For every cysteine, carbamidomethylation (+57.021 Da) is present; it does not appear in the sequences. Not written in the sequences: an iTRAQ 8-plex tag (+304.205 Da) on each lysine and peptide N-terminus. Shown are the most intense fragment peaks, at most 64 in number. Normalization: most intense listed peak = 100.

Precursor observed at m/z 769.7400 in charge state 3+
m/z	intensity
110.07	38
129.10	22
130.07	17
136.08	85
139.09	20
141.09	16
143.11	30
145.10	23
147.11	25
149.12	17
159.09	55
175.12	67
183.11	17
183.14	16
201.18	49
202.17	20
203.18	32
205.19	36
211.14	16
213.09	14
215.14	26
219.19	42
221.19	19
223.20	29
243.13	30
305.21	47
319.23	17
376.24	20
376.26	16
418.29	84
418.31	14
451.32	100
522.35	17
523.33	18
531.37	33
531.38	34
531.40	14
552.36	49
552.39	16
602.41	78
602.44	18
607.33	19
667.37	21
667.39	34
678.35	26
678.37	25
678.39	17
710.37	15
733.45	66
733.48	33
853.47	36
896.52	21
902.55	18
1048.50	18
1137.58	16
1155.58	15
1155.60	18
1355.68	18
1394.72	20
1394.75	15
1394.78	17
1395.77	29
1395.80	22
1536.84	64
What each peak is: 451.32 -> y1 +K, 552.36 -> y2 +T, 667.39 -> y3 +D, 853.47 -> y4 +W, 418.29 -> b1 +L, 531.38 -> b2 +I, 602.41 -> b3 +A, 733.45 -> b4 +M, 896.52 -> b5 +Y, 1155.60 -> b8 +SDG, 1355.68 -> b10 +AE, 1137.58 -> b8-18, 136.08 -> imm. Y, 159.09 -> imm. W, 305.21 -> tag ion
Sequence: LIAMYSDGAEVWDTK, confident, 99%
Elemental formula: C90[13C]14H163N23[15N]2O31S
Calculated mass: 2306.2078 Da
Mass error: -4.2 ppm
Backbone bonds with an ion: 11 of 14
From protein: WD repeat domain 11 (WDR11, A0ABI7WS85)
Residues: 840-854
Residues the ladder does not order: S6-G8, A9-E10

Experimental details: The sample originates from Felis catus. Sample conditions: time: 7 days post-infection. Proteins were proteolysed with trypsin. Source instrument: TripleTOF 5600.